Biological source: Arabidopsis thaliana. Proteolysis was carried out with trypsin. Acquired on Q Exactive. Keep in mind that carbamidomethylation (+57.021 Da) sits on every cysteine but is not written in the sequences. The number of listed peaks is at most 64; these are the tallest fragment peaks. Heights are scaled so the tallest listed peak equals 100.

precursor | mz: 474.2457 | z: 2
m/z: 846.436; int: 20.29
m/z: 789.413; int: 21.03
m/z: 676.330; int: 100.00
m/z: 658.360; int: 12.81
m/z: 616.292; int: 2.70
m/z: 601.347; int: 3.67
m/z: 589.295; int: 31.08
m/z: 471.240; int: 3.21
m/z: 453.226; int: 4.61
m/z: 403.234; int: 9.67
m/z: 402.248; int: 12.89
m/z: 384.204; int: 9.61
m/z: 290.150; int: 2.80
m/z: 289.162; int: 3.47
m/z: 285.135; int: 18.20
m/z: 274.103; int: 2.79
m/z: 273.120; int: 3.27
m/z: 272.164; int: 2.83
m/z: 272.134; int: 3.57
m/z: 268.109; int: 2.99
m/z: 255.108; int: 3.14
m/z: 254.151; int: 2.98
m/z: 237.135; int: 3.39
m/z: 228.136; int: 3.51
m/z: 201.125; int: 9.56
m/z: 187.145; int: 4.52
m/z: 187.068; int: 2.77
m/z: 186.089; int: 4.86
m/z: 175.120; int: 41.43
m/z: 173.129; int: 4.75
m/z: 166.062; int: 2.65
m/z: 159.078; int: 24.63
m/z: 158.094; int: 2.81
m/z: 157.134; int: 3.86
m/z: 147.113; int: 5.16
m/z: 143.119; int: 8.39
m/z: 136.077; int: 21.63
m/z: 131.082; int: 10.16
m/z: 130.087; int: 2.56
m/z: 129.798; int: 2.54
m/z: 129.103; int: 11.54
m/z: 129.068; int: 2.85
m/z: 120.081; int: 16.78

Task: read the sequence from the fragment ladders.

Precursor m/z = 474.2457, charge = 2+, neutral mass = 946.477 Da.

Stepping through the y ions from the C-terminus, beginning from water plus a proton (19.018):
y1 175.120: +156.102 = R
y2 290.150: +115.030 = D
y3 403.234: +113.084 = L/I
y 589.295: +186.061 = a gap that fits W, or A + D, or E + G (order open)
y 676.330: +87.035 = S
y 789.413: +113.083 = L/I
y 846.436: +57.023 = G
The last y ion falls 101.05 short of MH+, which corresponds to T

Starting from a proton (1.007), the b series reads from the N-terminus:
b2 159.078: +158.071 = a gap that fits A + S, or G + T (order open)
b3 272.164: +113.086 = L/I

Result: TGLS(186.061 Da)LDR, incomplete where a mass is shown. L = Leu or Ile.

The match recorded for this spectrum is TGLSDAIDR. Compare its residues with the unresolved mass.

186.061 Da is DA, whose residues add up to 186.064.
Peptide mass: 946.472 Da (calculated).

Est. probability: 99%
Interpreted peaks:
- 131.082: a2
- 158.094: y1-NH3
- 159.078: b2
- 173.129: LS-CO internal
- 175.120: y1
- 201.125: LS internal
- 254.151: b3-H2O
- 272.134: y2-H2O
- 272.164: b3
- 273.120: y2-NH3
- 274.103: SDA internal
- 290.150: y2
- 403.234: y3
- 589.295: y5
- 676.330: y6
- 789.413: y7
- 846.436: y8